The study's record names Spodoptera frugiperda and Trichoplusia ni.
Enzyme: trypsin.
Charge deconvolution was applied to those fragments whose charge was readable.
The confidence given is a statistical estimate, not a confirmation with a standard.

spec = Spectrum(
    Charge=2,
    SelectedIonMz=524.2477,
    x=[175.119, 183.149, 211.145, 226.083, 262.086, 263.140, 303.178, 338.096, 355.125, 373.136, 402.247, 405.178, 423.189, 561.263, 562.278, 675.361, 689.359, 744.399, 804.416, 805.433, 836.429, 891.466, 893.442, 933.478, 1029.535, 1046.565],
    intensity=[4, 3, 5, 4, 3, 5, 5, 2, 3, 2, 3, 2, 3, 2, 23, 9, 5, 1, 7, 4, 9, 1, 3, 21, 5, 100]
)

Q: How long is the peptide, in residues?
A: Peptide length = 8 residues.

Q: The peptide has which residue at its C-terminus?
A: R, arginine.

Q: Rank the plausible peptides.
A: ENEIC[Carbamidomethyl]NLR
ID confidence: near certain

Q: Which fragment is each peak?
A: 175.119 y1 | 402.247 y3 | 562.278 y4 | 675.361 y5 | 373.136 b3 | 226.083 b2-H2O | 355.125 b3-H2O